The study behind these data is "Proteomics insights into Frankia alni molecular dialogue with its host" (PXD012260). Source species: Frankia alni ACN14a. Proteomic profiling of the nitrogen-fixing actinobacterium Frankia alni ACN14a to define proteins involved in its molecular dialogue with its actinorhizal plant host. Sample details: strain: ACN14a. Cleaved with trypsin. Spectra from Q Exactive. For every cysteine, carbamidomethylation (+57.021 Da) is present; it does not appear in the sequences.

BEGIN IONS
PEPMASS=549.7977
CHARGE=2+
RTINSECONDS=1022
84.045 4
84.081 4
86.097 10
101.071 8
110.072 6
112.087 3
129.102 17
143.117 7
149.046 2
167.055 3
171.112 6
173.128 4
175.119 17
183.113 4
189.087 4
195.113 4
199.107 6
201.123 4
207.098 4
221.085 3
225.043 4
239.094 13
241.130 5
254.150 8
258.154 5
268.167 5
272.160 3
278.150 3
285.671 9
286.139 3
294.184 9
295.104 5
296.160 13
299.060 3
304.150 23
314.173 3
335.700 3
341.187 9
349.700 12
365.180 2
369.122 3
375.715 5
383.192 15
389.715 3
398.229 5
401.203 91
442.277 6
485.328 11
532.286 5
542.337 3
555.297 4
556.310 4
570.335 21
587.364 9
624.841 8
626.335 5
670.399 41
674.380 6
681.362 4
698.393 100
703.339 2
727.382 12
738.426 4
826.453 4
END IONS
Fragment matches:
* 207.098 = y2 +TS
* 304.150 = y3 +P
* 401.203 = y4 +P
* 258.154 = b2 +TR
* 442.277 = b4 +LA
* 570.335 = b5 +Q
* 285.671 = b5 2+
* 698.393 = b6 +Q
* 349.700 = b6 2+
* 398.229 = b7 2+ +P
* 189.087 = y2-H2O
* 286.139 = y3-H2O
* 383.192 = y4-H2O
* 241.130 = b2-NH3
* 681.362 = b6-NH3
* 341.187 = b6-NH3 2+
* 389.715 = b7-NH3 2+
* 542.337 = a5
* 670.399 = a6
* 171.112 = int. PT-CO
* 195.113 = int. PP
* 199.107 = int. PT
* 278.150 = int. PPT-H2O
* 296.160 = int. PPT
* 84.045 = Q-NH3 immonium
* 86.097 = L/I immonium
* 101.071 = Q immonium
* 112.087 = R-NH3 immonium
Top hit: TRLAQQPPTS
Reliability: 0.99
Modifications: none | Chemical formula: C46H79N15O16 | Theoretical neutral mass: 1097.5829 Da | Mass error: -1.9 ppm | Intensity explained: 66% | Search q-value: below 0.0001 | From protein: Serine protease, heat shock protein (FRAAL0094, Q0RUG4) | Protein positions: 363-372 | Neutral mass: 1097.581 Da | Order not fixed by the main ion series: T1-R2, L3-A4, T9-S10